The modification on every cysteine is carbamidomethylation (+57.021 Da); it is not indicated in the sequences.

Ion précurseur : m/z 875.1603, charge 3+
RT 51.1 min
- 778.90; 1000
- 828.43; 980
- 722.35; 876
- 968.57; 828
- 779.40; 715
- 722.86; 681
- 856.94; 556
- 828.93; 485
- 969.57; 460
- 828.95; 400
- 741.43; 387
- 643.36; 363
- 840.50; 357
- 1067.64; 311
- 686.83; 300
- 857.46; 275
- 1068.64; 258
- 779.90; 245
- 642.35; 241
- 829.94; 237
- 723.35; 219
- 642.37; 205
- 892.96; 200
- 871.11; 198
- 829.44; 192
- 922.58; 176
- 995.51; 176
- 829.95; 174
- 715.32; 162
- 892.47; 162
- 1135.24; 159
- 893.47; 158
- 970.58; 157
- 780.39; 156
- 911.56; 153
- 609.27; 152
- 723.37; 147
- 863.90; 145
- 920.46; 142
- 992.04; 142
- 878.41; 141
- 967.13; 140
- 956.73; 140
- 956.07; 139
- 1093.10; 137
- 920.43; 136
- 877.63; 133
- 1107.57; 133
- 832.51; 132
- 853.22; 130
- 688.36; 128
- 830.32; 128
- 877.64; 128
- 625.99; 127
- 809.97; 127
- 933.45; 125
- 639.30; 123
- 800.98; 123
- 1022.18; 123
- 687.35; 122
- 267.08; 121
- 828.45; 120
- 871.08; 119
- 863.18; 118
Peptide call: VSEVYHGRLAM[Oxidation]LAIVGAVVPDILGK (90%)
Calculated mass: 2622.4567 Da
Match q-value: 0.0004
Protein: Chloroplast light-harvesting complex I protein (Lhca5, A8HPC6)
Precursor neutral mass: 2622.459 Da
Stretches of unproven order: V1-H6, G7-L12, P20-K25
Annotation:
- 778.90; 1000 b14++
- 828.43; 980 b15++
- 722.35; 876 b13++
- 968.57; 828 y10
- 779.40; 715 unassigned
- 722.86; 681 unassigned
- 856.94; 556 b16++
- 828.93; 485 unassigned
- 969.57; 460 y10 isotope
- 828.95; 400 unassigned
- 741.43; 387 y7
- 643.36; 363 unassigned
- 840.50; 357 y8
- 1067.64; 311 y11
- 686.83; 300 b12++
- 857.46; 275 unassigned
- 1068.64; 258 y11 isotope
- 779.90; 245 unassigned
- 642.35; 241 y6
- 829.94; 237 unassigned
- 723.35; 219 unassigned
- 642.37; 205 unassigned
- 892.96; 200 b17++
- 871.11; 198 unassigned
- 829.44; 192 unassigned
- 922.58; 176 unassigned
- 995.51; 176 unassigned
- 829.95; 174 unassigned
- 715.32; 162 b6
- 892.47; 162 unassigned
- 1135.24; 159 unassigned
- 893.47; 158 unassigned
- 970.58; 157 unassigned
- 780.39; 156 unassigned
- 911.56; 153 y9
- 609.27; 152 unassigned
- 723.37; 147 unassigned
- 863.90; 145 unassigned
- 920.46; 142 unassigned
- 992.04; 142 b19++
- 878.41; 141 unassigned
- 967.13; 140 unassigned
- 956.73; 140 unassigned
- 956.07; 139 unassigned
- 1093.10; 137 unassigned
- 920.43; 136 unassigned
- 877.63; 133 unassigned
- 1107.57; 133 unassigned
- 832.51; 132 unassigned
- 853.22; 130 unassigned
- 688.36; 128 unassigned
- 830.32; 128 unassigned
- 877.64; 128 unassigned
- 625.99; 127 unassigned
- 809.97; 127 unassigned
- 933.45; 125 unassigned
- 639.30; 123 unassigned
- 800.98; 123 unassigned
- 1022.18; 123 unassigned
- 687.35; 122 unassigned
- 267.08; 121 unassigned
- 828.45; 120 unassigned
- 871.08; 119 unassigned
- 863.18; 118 unassigned

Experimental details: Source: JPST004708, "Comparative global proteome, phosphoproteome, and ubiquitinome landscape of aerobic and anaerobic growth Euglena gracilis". Origin (species): Euglena gracilis. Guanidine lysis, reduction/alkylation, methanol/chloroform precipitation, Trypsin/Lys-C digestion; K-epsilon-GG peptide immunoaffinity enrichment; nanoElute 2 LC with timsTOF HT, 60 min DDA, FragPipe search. Conditions of this sample: strain: NIES-48; material: cells; treatment: aerobic; medium: nitrogen-free modified Cramer-Myers medium pH 3.5; extract: K-epsilon-GG ubiquitin remnant peptide enrichment; method: timsTOF HT, 60 min gradient, DDA. Proteins were proteolysed with trypsin. The fragment scans are low resolution (about ±0.5 m/z).